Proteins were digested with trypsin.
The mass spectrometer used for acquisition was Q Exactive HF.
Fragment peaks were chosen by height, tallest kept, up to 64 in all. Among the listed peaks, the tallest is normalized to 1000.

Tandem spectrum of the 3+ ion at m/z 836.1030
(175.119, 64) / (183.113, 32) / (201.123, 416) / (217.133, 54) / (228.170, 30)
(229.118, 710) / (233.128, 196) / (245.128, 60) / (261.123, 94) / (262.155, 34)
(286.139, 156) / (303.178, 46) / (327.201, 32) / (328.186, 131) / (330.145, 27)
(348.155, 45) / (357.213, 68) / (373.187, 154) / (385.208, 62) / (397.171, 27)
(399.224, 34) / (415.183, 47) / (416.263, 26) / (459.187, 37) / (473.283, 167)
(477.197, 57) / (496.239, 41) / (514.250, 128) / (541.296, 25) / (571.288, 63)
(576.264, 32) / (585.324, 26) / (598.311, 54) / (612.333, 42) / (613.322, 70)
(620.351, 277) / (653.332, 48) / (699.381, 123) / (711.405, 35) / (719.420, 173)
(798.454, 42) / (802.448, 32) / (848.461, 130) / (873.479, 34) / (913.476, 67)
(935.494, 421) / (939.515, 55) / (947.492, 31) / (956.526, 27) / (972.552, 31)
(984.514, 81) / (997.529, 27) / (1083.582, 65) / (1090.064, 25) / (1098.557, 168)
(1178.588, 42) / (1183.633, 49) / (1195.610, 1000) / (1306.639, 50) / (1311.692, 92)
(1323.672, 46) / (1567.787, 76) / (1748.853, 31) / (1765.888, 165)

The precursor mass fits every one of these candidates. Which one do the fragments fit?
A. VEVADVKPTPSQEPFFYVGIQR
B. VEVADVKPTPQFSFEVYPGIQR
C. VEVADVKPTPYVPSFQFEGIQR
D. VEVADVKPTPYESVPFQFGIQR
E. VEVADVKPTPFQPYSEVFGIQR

E, i.e. VEVADVKPTPFQPYSEVFGIQR.

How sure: firm, 99%
Annotation:
175.119: y1
201.123: a2
217.133: internal PF-CO
228.170: internal VK
229.118: b2
233.128: internal PY-CO
245.128: internal PF
261.123: internal PY
286.139: internal VAD
303.178: y2
327.201: internal KPT
328.186: b3
330.145: internal PYS-H2O
348.155: internal PYS
373.187: internal PFQ
385.208: internal VADV
399.224: b4
415.183: internal EVAD
416.263: y3
473.283: y4
477.197: internal PYSE
496.239: b5-H2O
514.250: b5
571.288: internal PTPFQ
576.264: internal PYSEV
585.324: a6
598.311: y10^2+
613.322: b6
620.351: y5
653.332: y11-H2O^2+
719.420: y6
848.461: y7
935.494: y8
939.515: b9
947.492: y16^2+
1090.064: y19^2+
1098.557: y9
1178.588: y10-NH3
1183.633: b11
1195.610: y10
1306.639: y11-NH3
1311.692: b12
1323.672: y11
1567.787: y13
1748.853: y15-NH3
1765.888: y15